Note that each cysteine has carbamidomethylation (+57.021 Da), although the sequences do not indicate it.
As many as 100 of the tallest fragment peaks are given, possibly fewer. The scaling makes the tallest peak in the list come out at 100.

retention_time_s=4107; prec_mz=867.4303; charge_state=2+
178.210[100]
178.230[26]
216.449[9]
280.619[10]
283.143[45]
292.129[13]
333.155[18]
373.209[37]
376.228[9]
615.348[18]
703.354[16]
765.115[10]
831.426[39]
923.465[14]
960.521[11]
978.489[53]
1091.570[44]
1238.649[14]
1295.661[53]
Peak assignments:
- 373.209: y3
- 615.348: y4
- 831.426: y6
- 978.489: y7
- 1091.570: y8
- 1238.649: y9
- 1295.661: y10
- 703.354: y11-H2O^2+
- 283.143: a2
- 292.129: internal YQ
- 333.155: internal QGF
Rank 1: FYQGFLFSEK[+114.0429]PEK
Assignment confidence: secure, 99%
Elemental formula: C83H116N18O23
Monoisotopic mass: 1732.8461 Da
Precursor mass error: -0.0 ppm
Cleavages seen: 7 of 12
Species: Homo sapiens

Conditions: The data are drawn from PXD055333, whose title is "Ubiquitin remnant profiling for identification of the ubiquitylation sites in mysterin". The sample was taken from Homo sapiens. Sample conditions: strain: HEK293T; material: cells; genotype: mysterin RING finger mutant (H4014N) overexpression; extract: K-ε-GG ubiquitin remnant peptide enrichment. The enzyme used for digestion was trypsin. Mass spectrometer Orbitrap Fusion Lumos, fragmentation HCD.